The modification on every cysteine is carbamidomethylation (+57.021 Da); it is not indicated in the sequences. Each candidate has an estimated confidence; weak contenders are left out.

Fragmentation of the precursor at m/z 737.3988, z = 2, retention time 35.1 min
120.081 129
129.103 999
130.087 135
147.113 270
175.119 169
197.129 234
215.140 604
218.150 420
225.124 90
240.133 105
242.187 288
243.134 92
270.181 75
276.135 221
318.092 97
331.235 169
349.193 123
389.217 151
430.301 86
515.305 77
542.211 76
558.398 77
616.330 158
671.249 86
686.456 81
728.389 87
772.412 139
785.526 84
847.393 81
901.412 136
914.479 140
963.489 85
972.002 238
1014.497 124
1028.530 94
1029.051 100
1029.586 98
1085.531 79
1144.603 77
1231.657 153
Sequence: ELSDDEVQKVIAK - near certain, 99%
Elemental formula: C63H108N16O24
Calculated monoisotopic mass: 1472.7722 Da
Intensity explained: 59%
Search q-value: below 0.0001
Source protein: GatB/YqeY domain-containing protein (OGH68_20005, A0ABY6IC18)
Protein positions: 46-58
Organism: Streptomyces peucetius
Peak annotations: 129.103 [y1-H2O]; 130.087 [y1-NH3]; 147.113 [y1]; 215.140 [a2]; 218.150 [y2]; 225.124 [b2-H2O]; 243.134 [b2]; 318.092 [internal-SDD]; 331.235 [y3]; 430.301 [y4]; 515.305 [y9²⁺]; 542.211 [b5-H2O]; 558.398 [y5]; 616.330 [y11²⁺]; 671.249 [b6-H2O]; 686.456 [y6]; 728.389 [prec-H2O²⁺]; 785.526 [y7]; 1029.586 [y9]; 1231.657 [y11]

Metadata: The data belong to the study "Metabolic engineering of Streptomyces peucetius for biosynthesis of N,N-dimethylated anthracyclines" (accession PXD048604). The sample comes from Streptomyces peucetius subsp. caesius. The protease here was trypsin. For these measurements the instrument was Q Exactive HF and fragmentation was done by HCD.